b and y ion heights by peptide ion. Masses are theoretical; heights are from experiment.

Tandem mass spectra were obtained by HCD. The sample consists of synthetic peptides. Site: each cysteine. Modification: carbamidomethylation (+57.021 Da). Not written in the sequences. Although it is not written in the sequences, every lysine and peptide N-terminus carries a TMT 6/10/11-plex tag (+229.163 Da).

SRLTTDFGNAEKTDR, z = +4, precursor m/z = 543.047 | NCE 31
175.119 56.0 (y(1)); 290.146 2.0 (y(2)); 344.221 1.0 (b(4)^2);
374.729 16.0 (y(4)^2); 391.194 2.0 (y(3)); 394.745 1.0 (b(5)^2);
439.251 2.0 (y(5)^2); 452.258 74.0 (b(6)^2); 474.769 6.0 (y(6)^2);
525.793 7.0 (b(7)^2); 531.791 17.0 (y(7)^2); 554.303 6.0 (b(8)^2);
560.301 22.0 (y(8)^2); 593.665 14.0 (b(12)^3); 611.325 13.0 (b(9)^2);
627.347 6.0 (b(13)^3); 633.836 68.0 (y(9)^2); 646.843 5.0 (b(10)^2);
665.690 100.0 (b(14)^3); 691.349 13.0 (y(10)^2); 711.365 8.0 (b(11)^2);
741.873 7.0 (y(11)^2)

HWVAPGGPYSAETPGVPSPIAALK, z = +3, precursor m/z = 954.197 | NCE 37
326.692 2.0 (b(3)^2); 362.211 7.0 (b(4)^2); 367.229 30.0 (b(1));
376.276 34.0 (y(1)); 421.289 11.0 (y(6)^2); 439.248 1.0 (b(6)^2);
467.758 20.0 (b(7)^2); 489.360 25.0 (y(2)); 513.331 4.0 (y(8)^2);
516.285 3.0 (b(8)^2); 553.308 30.0 (b(2)); 560.397 31.0 (y(3));
597.817 8.0 (b(9)^2); 631.434 41.0 (y(4)); 639.903 2.0 (y(11)^2);
641.333 6.0 (b(10)^2); 652.377 53.0 (b(3)); 676.851 2.0 (b(11)^2);
723.414 100.0 (b(4)); 741.372 5.0 (b(12)^2); 744.518 6.0 (y(5));
791.896 1.0 (b(13)^2); 820.467 2.0 (b(5)); 841.571 29.0 (y(6));
877.488 8.0 (b(6)); 928.603 7.0 (y(7)); 934.510 29.0 (b(7));
1025.656 65.0 (y(8)); 1124.724 2.0 (y(9)); 1181.745 3.0 (y(10));
1194.626 4.0 (b(9)); 1278.798 14.0 (y(11)); 1281.658 2.0 (b(10));
1352.695 3.0 (b(11)); 1379.846 1.0 (y(12)); 1481.737 4.0 (b(12));
1582.785 1.0 (b(13))

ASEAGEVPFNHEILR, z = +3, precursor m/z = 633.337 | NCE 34
175.119 7.0 (y(1)); 288.203 3.0 (y(2)); 301.207 3.0 (b(1));
334.198 3.0 (y(5)^2); 388.239 2.0 (b(2)); 391.219 5.0 (y(6)^2);
401.287 7.0 (y(3)); 464.754 5.0 (y(7)^2); 513.280 50.0 (y(8)^2);
517.282 12.0 (b(3)); 530.330 9.0 (y(4)); 562.814 3.0 (y(9)^2);
588.319 13.0 (b(4)); 645.341 31.0 (b(5)); 667.389 11.0 (y(5));
774.383 100.0 (b(6)); 781.432 17.0 (y(6)); 873.452 31.0 (b(7));
928.500 17.0 (y(7)); 1025.553 71.0 (y(8)); 1124.621 3.0 (y(9))

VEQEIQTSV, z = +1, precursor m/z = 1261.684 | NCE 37
205.118 1.0 (y(2)); 329.239 35.0 (b(1)); 458.281 51.0 (b(2));
586.340 45.0 (b(3)); 715.382 100.0 (b(4)); 828.466 23.0 (b(5));
956.525 16.0 (b(6)); 1057.573 3.0 (b(7))

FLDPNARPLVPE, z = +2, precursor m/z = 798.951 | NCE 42
245.113 19.0 (y(2)); 344.182 1.0 (y(3)); 377.239 23.0 (b(1));
490.323 12.0 (b(2)); 522.295 3.0 (b(7)^2); 554.318 1.0 (y(5));
570.822 2.0 (b(8)^2); 605.350 80.0 (b(3)); 627.364 3.0 (b(9)^2);
676.898 2.0 (b(10)^2); 702.402 3.0 (b(4)); 710.420 2.0 (y(6));
781.457 3.0 (y(7)); 816.445 9.0 (b(5)); 887.482 5.0 (b(6));
895.500 1.0 (y(8)); 992.552 100.0 (y(9)); 1107.579 2.0 (y(10));
1220.663 2.0 (y(11))

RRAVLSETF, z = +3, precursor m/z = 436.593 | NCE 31
166.086 57.0 (y(1)); 267.134 13.0 (y(2)); 356.743 3.0 (b(4)^2);
413.285 8.0 (b(5)^2); 456.801 13.0 (b(6)^2); 521.322 100.0 (b(7)^2);
571.846 14.0 (b(8)^2)

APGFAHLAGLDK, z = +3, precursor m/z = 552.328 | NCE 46
301.207 68.0 (b(1)); 376.276 49.0 (y(1)); 398.260 3.0 (b(2));
405.727 7.0 (b(6)^2); 455.282 33.0 (b(3)); 491.303 17.0 (y(2));
602.350 94.0 (b(4)); 661.408 17.0 (y(4)); 673.387 100.0 (b(5));
732.445 25.0 (y(5)); 810.446 3.0 (b(6)); 845.529 7.0 (y(6))

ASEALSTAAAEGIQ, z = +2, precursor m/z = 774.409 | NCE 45
147.076 37.0 (y(1)); 260.160 4.0 (y(2)); 301.207 10.0 (b(1));
388.239 7.0 (b(2)); 517.282 38.0 (b(3)); 588.319 100.0 (b(4));
701.403 36.0 (b(5)); 788.435 16.0 (b(6)); 889.483 7.0 (b(7));
960.520 6.0 (b(8)); 1031.537 4.0 (y(11))

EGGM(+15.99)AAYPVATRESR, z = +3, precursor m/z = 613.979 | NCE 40
175.119 62.3 (y(1)); 262.151 73.6 (y(2)); 274.151 9.4 (y(4)^2);
324.675 3.8 (y(5)^2); 359.213 32.1 (b(1)); 360.193 9.4 (y(6)^2);
391.194 17.0 (y(3)); 409.728 1.9 (y(7)^2); 416.234 11.3 (b(2));
458.254 100.0 (y(8)^2); 473.256 49.0 (b(3)); 539.786 32.1 (y(9)^2);
547.295 5.7 (y(4)); 575.304 20.8 (y(10)^2); 610.823 62.3 (y(11)^2);
620.291 50.9 (b(4)); 648.342 9.4 (y(5)); 684.340 5.7 (y(12)^2);
691.328 50.9 (b(5)); 719.379 18.9 (y(6)); 725.372 1.9 (b(12)^2);
762.365 41.5 (b(6)); 789.893 3.8 (b(13)^2); 818.448 15.1 (y(7));
915.501 69.8 (y(8)); 925.429 13.2 (b(7)); 1078.564 13.2 (y(9));
1149.601 5.7 (y(10)); 1220.638 1.9 (y(11))

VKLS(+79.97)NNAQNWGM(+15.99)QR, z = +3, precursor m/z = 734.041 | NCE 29
175.119 87.0 (y(1)); 303.178 31.0 (y(2)); 329.239 59.0 (b(1));
343.752 79.0 (b(2)^2); 400.294 100.0 (b(3)^2); 450.213 10.0 (y(3));
507.234 44.0 (y(4)); 597.836 47.0 (b(6)^2); 633.355 40.0 (b(7)^2);
686.497 12.0 (b(2)); 693.314 41.0 (y(5)); 697.384 46.0 (b(8)^2);
754.405 36.0 (b(9)^2); 807.357 44.0 (y(6)); 935.415 34.0 (y(7));
936.443 13.0 (y(13)^2); 1006.452 28.0 (y(8)); 1234.538 14.0 (y(10))

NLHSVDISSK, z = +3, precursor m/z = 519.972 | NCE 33
297.682 30.0 (b(3)^2); 341.198 46.0 (b(4)^2); 344.213 3.0 (b(1));
376.276 13.0 (y(1)); 390.732 6.0 (b(5)^2); 448.245 100.0 (b(6)^2);
457.297 18.0 (b(2)); 463.308 24.0 (y(2)); 504.787 5.0 (b(7)^2);
548.303 4.0 (b(8)^2); 550.340 58.0 (y(3)); 594.356 9.0 (b(3));
663.424 16.0 (y(4)); 681.388 4.0 (b(4)); 778.451 24.0 (y(5));
780.457 2.0 (b(5)); 877.519 5.0 (y(6)); 895.484 4.0 (b(6));
964.551 2.0 (y(7))

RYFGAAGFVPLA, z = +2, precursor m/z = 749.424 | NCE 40
203.139 63.0 (y(2)); 300.192 99.0 (y(3)); 399.260 5.0 (y(4));
448.253 11.0 (b(6)^2); 476.764 100.0 (b(7)^2); 550.298 97.0 (b(8)^2);
599.832 23.0 (b(9)^2); 648.359 8.0 (b(10)^2); 696.403 3.0 (b(3));
753.424 4.0 (b(4)); 824.462 6.0 (b(5)); 895.499 6.0 (b(6));
952.520 59.0 (b(7)); 1099.589 68.0 (b(8)); 1198.657 16.0 (b(9))